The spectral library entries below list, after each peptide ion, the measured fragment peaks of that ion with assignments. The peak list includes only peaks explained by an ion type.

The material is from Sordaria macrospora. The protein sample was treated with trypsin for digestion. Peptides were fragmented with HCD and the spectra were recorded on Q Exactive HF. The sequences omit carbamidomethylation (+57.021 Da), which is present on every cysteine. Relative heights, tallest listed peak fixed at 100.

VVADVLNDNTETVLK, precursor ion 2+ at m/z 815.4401
```text
147.11 (16%) [y1]
171.15 (100%) [a2]
187.11 (7%) [internal-DV-CO]
199.14 (71%) [b2]
213.16 (5%) [internal-VL]
215.10 (5%) [internal-DV]
260.20 (9%) [y2]
270.18 (8%) [b3]
286.14 (36%) [internal-VAD]
357.21 (8%) [a4]
385.21 (52%) [b4]
456.28 (6%) [a5]
460.32 (6%) [y4]
484.28 (5%) [b5]
589.35 (8%) [y5]
804.44 (9%) [y7]
919.48 (18%) [y8]
1033.51 (44%) [y9]
1146.59 (32%) [y10]
1245.65 (10%) [y11]
1360.69 (9%) [y12]
1431.73 (11%) [y13]
```
Match confidence: 99%

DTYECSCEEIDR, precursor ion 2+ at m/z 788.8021
```text
133.04 (2%) [C(cam) immonium]
136.08 (100%) [Y immonium]
175.12 (24%) [y1]
189.09 (5%) [a2]
199.07 (4%) [b2-H2O]
217.08 (5%) [b2]
237.12 (3%) [internal-TY-CO]
265.12 (10%) [internal-TY]
290.15 (11%) [y2]
293.11 (13%) [internal-YE]
362.14 (14%) [b3-H2O]
403.23 (5%) [y3]
532.28 (5%) [y4]
661.31 (4%) [y5]
821.34 (13%) [y6]
890.36 (3%) [y7-H2O]
908.38 (28%) [y7]
1068.41 (45%) [y8]
1197.45 (27%) [y9]
1360.50 (5%) [y10]
```
Match confidence: 99%

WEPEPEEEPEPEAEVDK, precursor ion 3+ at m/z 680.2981
```text
147.11 (6%) [y1]
159.09 (11%) [W immonium]
262.14 (17%) [y2]
288.13 (7%) [a2]
298.14 (15%) [internal-PEA]
316.13 (17%) [b2]
324.16 (7%) [internal-PEP]
338.13 (20%) [internal-EPE-H2O]
356.15 (36%) [internal-EPE]
361.21 (7%) [y3]
427.18 (25%) [internal-EPEA]
453.20 (19%) [internal-EPEP]
485.19 (28%) [internal-EPEE]
526.25 (15%) [internal-PEAEV]
542.22 (12%) [b4]
561.29 (17%) [y5]
582.24 (12%) [internal-PEPEE]
641.28 (14%) [internal-PEAEVD]
690.33 (12%) [y6]
711.28 (12%) [internal-PEPEEE]
768.32 (7%) [b6]
787.39 (100%) [y7]
898.41 (6%) [y8-H2O]
1013.48 (39%) [y9]
1026.41 (7%) [b8]
```
Match confidence: 99%

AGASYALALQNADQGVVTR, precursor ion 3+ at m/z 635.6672
```text
136.08 (31%) [Y immonium]
157.13 (37%) [internal-AL-CO]
158.09 (10%) [y1-NH3]
175.12 (29%) [y1]
185.13 (41%) [internal-AL]
200.10 (20%) [b3]
235.11 (20%) [internal-YA]
242.15 (23%) [internal-LQ]
244.09 (17%) [internal-DQ]
256.16 (29%) [internal-ALA]
259.14 (21%) [y2-NH3]
269.12 (17%) [b4-H2O]
276.17 (33%) [y2]
304.13 (22%) [internal-ASY-H2O]
313.19 (10%) [internal-ALQ]
322.14 (20%) [internal-ASY]
375.24 (63%) [y3]
432.19 (24%) [b5-H2O]
474.31 (17%) [y4]
521.23 (10%) [b6]
531.33 (100%) [y5]
616.31 (24%) [b7-H2O]
642.36 (23%) [y6-NH3]
659.38 (93%) [y6]
687.34 (18%) [b8-H2O]
705.35 (9%) [b8]
774.41 (92%) [y7]
845.45 (58%) [y8]
942.47 (18%) [y9-NH3]
959.49 (86%) [y9]
1070.52 (26%) [y10-NH3]
1087.54 (23%) [y10]
```
Match confidence: 99%